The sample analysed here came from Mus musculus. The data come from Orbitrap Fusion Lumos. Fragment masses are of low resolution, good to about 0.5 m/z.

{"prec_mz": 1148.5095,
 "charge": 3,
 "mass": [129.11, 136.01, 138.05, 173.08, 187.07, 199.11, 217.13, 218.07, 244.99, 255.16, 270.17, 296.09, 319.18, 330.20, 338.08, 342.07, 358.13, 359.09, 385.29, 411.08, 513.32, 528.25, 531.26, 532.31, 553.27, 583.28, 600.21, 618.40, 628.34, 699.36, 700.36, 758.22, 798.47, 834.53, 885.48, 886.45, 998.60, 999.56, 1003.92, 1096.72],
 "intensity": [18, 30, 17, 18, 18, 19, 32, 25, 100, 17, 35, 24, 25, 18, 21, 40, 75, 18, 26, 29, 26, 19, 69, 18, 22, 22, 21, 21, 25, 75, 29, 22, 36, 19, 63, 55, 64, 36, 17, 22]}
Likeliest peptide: unidentified
Measured neutral mass: 3442.507 Da